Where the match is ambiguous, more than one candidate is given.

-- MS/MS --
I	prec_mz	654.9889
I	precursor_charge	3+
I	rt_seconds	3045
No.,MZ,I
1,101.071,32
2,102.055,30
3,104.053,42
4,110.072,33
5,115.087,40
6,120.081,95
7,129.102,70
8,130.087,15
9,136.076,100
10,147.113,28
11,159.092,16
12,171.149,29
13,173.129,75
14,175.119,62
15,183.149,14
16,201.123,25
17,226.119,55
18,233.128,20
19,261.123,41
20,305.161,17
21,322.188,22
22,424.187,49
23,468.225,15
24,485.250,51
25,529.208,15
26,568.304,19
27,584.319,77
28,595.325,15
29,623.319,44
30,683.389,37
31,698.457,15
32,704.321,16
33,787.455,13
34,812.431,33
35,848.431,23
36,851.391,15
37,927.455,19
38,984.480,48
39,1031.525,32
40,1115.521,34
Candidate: KAPYYPQMGDEVVYFR
Confidence: firm, 99%
Modifications: none
Calculated mass: 1961.9346 Da
Mass error: +5.2 ppm
Protein match: BRWD3 (BRWD3, Q9VC96)
Species: Drosophila melanogaster
Precursor neutral mass: 1961.945 Da
Order not shown by the fragments: K1-Y5, P6-Q7
Interpreted peaks:
Q immonium	101.071
E immonium	102.055
M immonium	104.053
F immonium	120.081
Y immonium	136.076
y_1	175.119
internal PQ	226.119
internal PY-CO	233.128
internal PY	261.123
y_2-NH3	305.161
y_2	322.188
internal PYY	424.187
y_3-NH3	468.225
y_3	485.250
internal PQMGD	529.208
y_4	584.319
a_5	595.325
b_5	623.319
y_5	683.389
y_6	812.431
b_7	848.431
y_7	927.455
y_8	984.480
y_9	1115.521

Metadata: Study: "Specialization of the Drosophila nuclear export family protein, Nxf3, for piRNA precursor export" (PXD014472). Organism of origin: Drosophila melanogaster. The sample: strain: w1118; material: ovary; genotype: wild type (control); time: 3-5 days old; treatment: Nxf3 immunoprecipitation; extract: anti-Nxf3 immunoprecipitate, on-bead trypsin digest. Protease for the digest: trypsin. Instrument: Q Exactive HF; fragmentation: HCD.